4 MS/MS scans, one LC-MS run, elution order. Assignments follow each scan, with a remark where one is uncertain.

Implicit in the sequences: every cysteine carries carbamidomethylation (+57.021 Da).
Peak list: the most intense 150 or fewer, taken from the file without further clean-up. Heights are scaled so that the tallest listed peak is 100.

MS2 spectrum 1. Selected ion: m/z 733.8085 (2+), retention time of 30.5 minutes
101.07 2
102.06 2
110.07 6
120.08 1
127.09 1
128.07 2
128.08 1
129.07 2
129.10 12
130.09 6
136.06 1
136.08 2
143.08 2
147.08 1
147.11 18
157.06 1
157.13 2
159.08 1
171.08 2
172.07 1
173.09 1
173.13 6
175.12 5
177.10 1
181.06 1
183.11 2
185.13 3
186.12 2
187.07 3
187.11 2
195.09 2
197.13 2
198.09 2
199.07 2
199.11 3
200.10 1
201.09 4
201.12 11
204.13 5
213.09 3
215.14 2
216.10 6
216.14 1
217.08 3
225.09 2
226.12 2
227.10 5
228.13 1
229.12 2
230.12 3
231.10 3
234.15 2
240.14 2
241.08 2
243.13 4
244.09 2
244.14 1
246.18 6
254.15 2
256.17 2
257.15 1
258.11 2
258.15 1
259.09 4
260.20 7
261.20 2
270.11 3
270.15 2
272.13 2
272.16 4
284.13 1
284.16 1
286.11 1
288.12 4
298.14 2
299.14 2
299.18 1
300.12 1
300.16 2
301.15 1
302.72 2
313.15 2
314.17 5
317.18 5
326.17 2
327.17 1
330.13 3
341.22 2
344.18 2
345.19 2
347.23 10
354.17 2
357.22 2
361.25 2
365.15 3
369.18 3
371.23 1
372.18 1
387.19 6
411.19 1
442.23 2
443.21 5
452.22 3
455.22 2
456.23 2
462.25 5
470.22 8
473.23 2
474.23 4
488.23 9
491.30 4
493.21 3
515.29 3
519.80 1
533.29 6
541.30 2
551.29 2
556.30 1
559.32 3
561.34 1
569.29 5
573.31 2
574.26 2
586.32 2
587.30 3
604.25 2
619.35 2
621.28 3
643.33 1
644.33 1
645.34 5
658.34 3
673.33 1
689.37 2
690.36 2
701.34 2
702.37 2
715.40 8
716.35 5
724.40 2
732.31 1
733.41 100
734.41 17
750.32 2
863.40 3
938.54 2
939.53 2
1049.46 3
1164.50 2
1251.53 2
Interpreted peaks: none
Best hit: no reliable match
Observed mass: 1465.602 Da

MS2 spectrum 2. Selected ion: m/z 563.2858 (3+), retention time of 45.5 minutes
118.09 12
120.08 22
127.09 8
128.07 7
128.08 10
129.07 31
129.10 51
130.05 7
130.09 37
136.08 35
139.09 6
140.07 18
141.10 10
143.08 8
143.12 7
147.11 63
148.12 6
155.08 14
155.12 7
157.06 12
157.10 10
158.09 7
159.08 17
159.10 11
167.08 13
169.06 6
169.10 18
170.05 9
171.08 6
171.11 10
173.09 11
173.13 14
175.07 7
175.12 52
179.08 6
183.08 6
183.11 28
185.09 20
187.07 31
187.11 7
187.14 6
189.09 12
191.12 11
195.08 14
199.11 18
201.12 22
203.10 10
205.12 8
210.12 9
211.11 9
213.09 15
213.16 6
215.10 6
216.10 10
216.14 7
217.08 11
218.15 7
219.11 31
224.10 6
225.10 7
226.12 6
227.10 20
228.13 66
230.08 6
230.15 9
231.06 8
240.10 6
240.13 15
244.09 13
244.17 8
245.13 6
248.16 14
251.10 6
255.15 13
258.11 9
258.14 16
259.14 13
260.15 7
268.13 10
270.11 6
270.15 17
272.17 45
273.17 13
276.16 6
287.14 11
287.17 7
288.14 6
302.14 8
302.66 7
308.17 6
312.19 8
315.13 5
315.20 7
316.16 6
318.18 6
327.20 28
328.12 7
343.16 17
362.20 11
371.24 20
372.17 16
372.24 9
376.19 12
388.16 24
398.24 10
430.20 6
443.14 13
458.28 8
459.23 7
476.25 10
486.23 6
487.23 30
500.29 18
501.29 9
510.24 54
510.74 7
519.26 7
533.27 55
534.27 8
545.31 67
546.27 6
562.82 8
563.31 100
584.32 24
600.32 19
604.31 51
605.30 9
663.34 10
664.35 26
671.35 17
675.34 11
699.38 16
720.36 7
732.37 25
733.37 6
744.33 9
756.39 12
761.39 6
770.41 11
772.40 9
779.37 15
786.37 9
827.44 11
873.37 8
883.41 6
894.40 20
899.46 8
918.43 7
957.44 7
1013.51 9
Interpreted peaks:
129.10,y1-H2O
130.09,y1-NH3
136.08,imm. Y
147.11,y1
148.12,y1 isotope
173.09,y3-NH3 2+
228.13,int. VAG
230.15,y2-H2O
240.10,int. AGE-H2O
244.09,int. GEG
248.16,y2
258.11,int. AGE
302.66,y6 2+
315.13,int. AGEG
362.20,y3
388.16,b3
476.25,y4
486.23,y11-H2O 2+
487.23,b4
533.27,y5
534.27,y5 isotope
600.32,b5
604.31,y6
605.30,y6 isotope
675.34,y7
699.38,b6
732.37,y8
733.37,y8 isotope
770.41,b7
827.44,b8
918.43,y10
1013.51,b10
Best hit: YAH(ox)VIVAGEGAAGNNTK
Match probability: 70%
Next best: none close
Observed mass: 1686.836 Da

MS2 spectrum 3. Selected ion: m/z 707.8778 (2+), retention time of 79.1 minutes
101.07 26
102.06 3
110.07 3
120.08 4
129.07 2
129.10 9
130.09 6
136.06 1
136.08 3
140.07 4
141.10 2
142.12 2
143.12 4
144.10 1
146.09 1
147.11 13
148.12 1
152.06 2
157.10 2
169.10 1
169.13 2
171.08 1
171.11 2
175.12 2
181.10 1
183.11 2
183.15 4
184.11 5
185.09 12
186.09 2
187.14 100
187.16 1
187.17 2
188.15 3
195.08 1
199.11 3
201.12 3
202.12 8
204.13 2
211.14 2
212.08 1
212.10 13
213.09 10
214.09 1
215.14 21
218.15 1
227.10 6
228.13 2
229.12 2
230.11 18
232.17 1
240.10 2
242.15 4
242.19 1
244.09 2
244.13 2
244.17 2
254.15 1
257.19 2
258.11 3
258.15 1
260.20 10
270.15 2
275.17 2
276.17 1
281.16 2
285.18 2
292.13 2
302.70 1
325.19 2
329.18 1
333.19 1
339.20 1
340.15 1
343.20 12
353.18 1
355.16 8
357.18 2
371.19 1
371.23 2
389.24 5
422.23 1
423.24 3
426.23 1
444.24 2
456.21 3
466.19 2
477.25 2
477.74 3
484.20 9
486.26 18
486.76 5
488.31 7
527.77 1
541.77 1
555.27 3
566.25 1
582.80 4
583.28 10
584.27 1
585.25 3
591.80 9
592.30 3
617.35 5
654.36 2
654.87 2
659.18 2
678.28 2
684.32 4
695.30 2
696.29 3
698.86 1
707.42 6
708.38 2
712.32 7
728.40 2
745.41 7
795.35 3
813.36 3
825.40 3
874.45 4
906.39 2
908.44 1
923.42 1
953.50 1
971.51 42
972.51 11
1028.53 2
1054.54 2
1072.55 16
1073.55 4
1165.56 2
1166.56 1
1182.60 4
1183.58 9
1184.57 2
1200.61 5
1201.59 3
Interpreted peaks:
101.07,imm. Q
102.06,imm. E
129.10,y1-H2O
130.09,y1-NH3
147.11,y1
148.12,y1 isotope
171.11,int. TP-CO
181.10,int. TP-H2O
187.14,a2
188.15,a2 isotope
199.11,int. TP
201.12,int. EV-CO
202.12,int. QT-CO
212.10,int. QT-H2O
215.14,b2
227.10,int. PE
229.12,int. EV
230.11,int. QT
240.10,int. EQ-H2O
242.15,int. IQ
242.19,y2-H2O
258.11,int. EQ
260.20,y2
325.19,b3-H2O
343.20,b3
355.16,int. PEQ
357.18,int. QEV
371.23,y3-H2O
389.24,y3
426.23,b4-H2O
444.24,b4
477.25,y8-H2O 2+
477.74,y8-NH3 2+
484.20,int. PEQE
486.26,y8 2+
486.76,y8 2+ isotope
488.31,y4
527.77,y9-H2O 2+
591.80,y10-H2O 2+
592.30,y10-H2O 2+ isotope
617.35,y5
698.86,precursor-H2O 2+
712.32,int. PEQEVE
728.40,y6-NH3
745.41,y6
874.45,y7
953.50,y8-H2O
971.51,y8
972.51,y8 isotope
1054.54,y9-H2O
1072.55,y9
1073.55,y9 isotope
1182.60,y10-H2O
1183.58,y10-NH3
1200.61,y10
Best hit: TIQTPEQEVELK
Match probability: 99%
Next best: none close
PTMs: none | Precursor error: +4.2 ppm | Matched intensity: 71% | Bonds covered: 10 of 11 | Observed mass: 1413.741 Da | Order not fixed by the main ion series: T1-I2

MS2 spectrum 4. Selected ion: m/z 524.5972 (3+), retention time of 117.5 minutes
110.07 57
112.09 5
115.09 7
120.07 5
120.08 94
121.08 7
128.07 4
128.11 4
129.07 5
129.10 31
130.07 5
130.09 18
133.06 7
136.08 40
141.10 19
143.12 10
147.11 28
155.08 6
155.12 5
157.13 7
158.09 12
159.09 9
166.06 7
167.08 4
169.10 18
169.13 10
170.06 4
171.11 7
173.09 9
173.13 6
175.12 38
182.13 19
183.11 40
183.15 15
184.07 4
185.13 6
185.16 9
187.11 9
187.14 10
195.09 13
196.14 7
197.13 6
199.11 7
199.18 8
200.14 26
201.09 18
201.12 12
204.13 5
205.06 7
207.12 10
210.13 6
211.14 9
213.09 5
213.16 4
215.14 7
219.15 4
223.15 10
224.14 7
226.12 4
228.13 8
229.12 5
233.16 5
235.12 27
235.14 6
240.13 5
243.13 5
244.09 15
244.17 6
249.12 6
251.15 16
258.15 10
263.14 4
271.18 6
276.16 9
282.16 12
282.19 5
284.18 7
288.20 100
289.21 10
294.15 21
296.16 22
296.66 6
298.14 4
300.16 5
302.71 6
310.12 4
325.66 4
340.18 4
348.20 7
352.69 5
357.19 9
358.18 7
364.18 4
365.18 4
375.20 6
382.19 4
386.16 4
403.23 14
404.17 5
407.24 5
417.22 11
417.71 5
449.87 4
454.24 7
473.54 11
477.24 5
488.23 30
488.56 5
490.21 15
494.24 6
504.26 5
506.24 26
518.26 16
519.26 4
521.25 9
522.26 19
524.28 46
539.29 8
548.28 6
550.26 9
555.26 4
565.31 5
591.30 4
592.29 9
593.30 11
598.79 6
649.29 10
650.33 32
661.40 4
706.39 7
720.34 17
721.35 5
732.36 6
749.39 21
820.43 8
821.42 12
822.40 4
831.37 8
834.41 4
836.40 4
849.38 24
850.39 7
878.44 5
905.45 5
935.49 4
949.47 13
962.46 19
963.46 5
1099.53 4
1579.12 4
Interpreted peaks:
110.07,imm. H
112.09,imm. R-NH3
120.08,imm. F
121.08,imm. F isotope
158.09,y1-NH3
175.12,y1
200.14,a2
210.13,b2-H2O
228.13,b2
271.18,y2-NH3
288.20,y2
289.21,y2 isotope
296.16,b5-H2O 2+
296.66,b5-H2O 2+ isotope
348.20,int. PHL
352.69,b6-H2O 2+
357.19,b3-H2O
358.18,b3-NH3
375.20,b3
382.19,int. FPH
403.23,y3
417.22,b7-H2O 2+
417.71,b7-NH3 2+
454.24,b4-H2O
477.24,int. PHLE
518.26,y4
519.26,y4 isotope
548.28,int. PHLEA
550.26,y9 2+
591.30,b5-H2O
592.29,b5-NH3
598.79,y10 2+
649.29,y5
720.34,y6
831.37,y7-H2O
834.41,b7-NH3
849.38,y7
905.45,b8-NH3
962.46,y8
963.46,y8 isotope
1099.53,y9
Best hit: QVFPHLEAMDDLR at M+1
Match probability: 99%
Next best: none close
PTMs: none | Matched intensity: 37% | Bonds covered: 11 of 12 | Species: Caenorhabditis elegans | Observed mass: 1570.770 Da (M+1 peak) | Order not fixed by the main ion series: Q1-V2

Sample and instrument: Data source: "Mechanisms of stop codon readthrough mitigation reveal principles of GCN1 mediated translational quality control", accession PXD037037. Organisms in this study: Caenorhabditis elegans and Homo sapiens. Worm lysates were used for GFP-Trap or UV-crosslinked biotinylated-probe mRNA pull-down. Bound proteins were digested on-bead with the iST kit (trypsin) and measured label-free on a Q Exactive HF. Protease used: trypsin. Run on Q Exactive HF, fragmented with HCD.